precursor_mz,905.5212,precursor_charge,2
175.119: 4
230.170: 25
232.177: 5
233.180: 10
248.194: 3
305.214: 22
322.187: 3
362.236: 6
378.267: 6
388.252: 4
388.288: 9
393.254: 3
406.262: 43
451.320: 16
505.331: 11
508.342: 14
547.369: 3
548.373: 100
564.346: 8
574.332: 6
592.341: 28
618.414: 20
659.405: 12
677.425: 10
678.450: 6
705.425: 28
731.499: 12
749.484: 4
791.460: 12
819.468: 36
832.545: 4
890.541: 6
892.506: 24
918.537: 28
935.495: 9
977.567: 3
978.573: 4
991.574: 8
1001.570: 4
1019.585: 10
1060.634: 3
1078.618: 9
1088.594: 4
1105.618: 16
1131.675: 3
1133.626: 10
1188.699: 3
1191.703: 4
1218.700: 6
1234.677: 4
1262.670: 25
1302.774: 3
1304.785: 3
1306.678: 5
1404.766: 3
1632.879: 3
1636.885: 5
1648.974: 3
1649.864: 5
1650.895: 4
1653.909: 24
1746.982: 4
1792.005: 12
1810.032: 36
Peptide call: (tmtpro)-TWINVTNEPK(tmtpro)
Est. probability: 99%
Other contenders: none in contention
Modifications: a TMTpro tag on the N-terminus and a TMTpro tag on K10; Chemical formula: C70[13C]14H134N16[15N]4O23; Monoisotopic mass: 1809.0282 Da; Precursor mass error: -0.2 ppm; Cleavages seen: 9 of 9; Source protein: Titin (TTN, A0A9F5I8Y1); Position in protein: 15558-15567; Protein's organism: Python bivittatus
Identified fragments: 548.373 [y2], 406.262 [b1], 819.468 [b4], 1810.032 [p], 705.425 [b3], 592.341 [b2], 918.537 [b5], 1262.670 [b8], 892.506 [y5], 305.214 [intact tag], 451.320 [y1], 1105.618 [y7], 791.460 [y4], 659.405 [y3-H2O], 1019.585 [b6], 1133.626 [b7], 564.346 [a2], 991.574 [y6], 574.332 [b2-H2O], 890.541 [a5], 1218.700 [y8], 378.267 [a1], 1088.594 [y7-NH3], 1234.677 [a8], 1001.570 [b6-H2O]

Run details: The analysed material came from Python bivittatus. Conditions of this sample: material: heart ventricle tissue; mixed: pooled feeding timepoints (TMT multiplex). Digested with trypsin. Analysis was carried out on Q Exactive HF-X. Note that fragments of known charge are reported as if singly charged.